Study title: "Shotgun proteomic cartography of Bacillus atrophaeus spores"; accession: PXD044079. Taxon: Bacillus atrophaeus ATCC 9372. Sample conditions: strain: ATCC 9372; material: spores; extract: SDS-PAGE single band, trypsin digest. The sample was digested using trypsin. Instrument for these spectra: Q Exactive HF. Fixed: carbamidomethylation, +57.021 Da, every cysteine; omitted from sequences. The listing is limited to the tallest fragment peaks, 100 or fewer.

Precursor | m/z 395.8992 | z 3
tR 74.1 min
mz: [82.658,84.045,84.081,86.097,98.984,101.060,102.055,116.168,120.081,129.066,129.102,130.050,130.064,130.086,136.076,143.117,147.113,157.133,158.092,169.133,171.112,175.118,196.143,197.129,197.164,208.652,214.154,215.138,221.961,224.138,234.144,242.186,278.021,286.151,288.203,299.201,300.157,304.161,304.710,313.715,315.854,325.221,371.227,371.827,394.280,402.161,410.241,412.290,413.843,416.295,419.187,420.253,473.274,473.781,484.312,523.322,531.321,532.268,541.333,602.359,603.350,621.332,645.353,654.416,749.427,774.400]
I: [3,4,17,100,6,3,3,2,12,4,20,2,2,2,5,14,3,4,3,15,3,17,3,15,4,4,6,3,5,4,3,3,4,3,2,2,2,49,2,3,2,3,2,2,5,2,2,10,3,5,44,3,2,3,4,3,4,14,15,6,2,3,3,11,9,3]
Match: GLKIELIDER 0.99
Monoisotopic mass: 1184.6765 Da | Mass error: -0.6 ppm | Explained intensity: 63% | Bond coverage: 7 of 9 | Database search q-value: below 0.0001 | Protein match: DNA topoisomerase 4 subunit B (parE, A0ABM5LWY9) | Position in protein: 203-212 | Protein's organism: Bacillus atrophaeus | Precursor neutral mass: 1184.676 Da
Assignments: {"86.097": "immonium L/I", "304.161": "y2", "419.187": "y3", "175.118": "y1", "84.081": "immonium K-NH3", "541.333": "b5", "532.268": "y4", "143.117": "a2", "654.416": "b6", "412.290": "b4", "394.280": "b4-H2O", "484.312": "LKIE internal", "84.045": "immonium E-H2O", "242.186": "LK internal", "645.353": "y5", "102.055": "immonium E", "171.112": "b2", "158.092": "y1-NH3", "774.400": "y6", "523.322": "b5-H2O", "286.151": "y2-H2O", "371.227": "KIE internal", "402.161": "y3-NH3"}
Likely also present: QIPVFADLRK (3+), giving y1 147.113, y3 416.295, y4 531.321, y5 602.359, y6 749.427